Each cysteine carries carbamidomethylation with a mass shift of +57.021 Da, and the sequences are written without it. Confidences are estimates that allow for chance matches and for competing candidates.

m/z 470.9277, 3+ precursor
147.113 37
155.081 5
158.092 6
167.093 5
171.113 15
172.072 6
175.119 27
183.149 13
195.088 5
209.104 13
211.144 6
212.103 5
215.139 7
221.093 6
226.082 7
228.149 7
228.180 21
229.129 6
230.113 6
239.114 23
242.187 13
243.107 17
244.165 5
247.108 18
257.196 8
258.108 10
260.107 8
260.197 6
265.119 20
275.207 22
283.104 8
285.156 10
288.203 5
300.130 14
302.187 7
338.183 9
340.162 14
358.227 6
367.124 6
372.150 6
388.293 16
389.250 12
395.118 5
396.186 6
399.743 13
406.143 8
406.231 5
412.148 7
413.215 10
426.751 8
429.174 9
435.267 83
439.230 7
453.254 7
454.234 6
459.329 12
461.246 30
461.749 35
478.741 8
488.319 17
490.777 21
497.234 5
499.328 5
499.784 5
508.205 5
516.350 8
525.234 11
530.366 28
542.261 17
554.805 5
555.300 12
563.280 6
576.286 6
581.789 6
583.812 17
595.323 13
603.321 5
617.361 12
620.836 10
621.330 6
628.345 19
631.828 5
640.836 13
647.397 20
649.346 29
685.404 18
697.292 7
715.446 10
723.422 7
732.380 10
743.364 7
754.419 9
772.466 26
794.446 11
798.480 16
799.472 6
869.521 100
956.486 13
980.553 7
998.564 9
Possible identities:
* LGNQEPGGQAALKK (99%)
Mods: none
Monoisotopic mass: 1409.7627 Da
Intensity explained: 50%
From protein: Serpin family F member 2 (SERPINF2, A0A9L0TER8)
Position in protein: 116-129
Observed mass: 1409.761 Da
Order taken from the database: G8-Q9
Fragment ions: y1 147.11 | internal PG 155.08 | b2 171.11 | internal GN 172.07 | internal PGG 212.10 | internal QE-CO 230.11 | internal LK 242.19 | internal NQ 243.11 | y2-H2O 257.20 | internal QE 258.11 | y2 275.21 | b3 285.16 | internal GNQ 300.13 | internal PGGQ 340.16 | y7^2+ 358.23 | internal NQE 372.15 | y3 388.29 | b4-NH3 396.19 | b4 413.22 | y9-NH3^2+ 426.75 | internal GNQE 429.17 | y9^2+ 435.27 | y4 459.33 | y10-H2O^2+ 490.78 | y10^2+ 499.78 | b5-NH3 525.23 | y5 530.37 | b5 542.26 | y11-H2O^2+ 554.81 | y11-NH3^2+ 555.30 | y12^2+ 620.84 | y13-NH3^2+ 640.84 | y13^2+ 649.35 | y7 715.45 | y8 772.47 | y9 869.52 | y10-H2O 980.55 | y10 998.56

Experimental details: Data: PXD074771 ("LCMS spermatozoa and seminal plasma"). Sample source (organism): Equus caballus. Protein digestion was performed with trypsin. Precursors were fragmented using HCD; instrument: Q Exactive HF.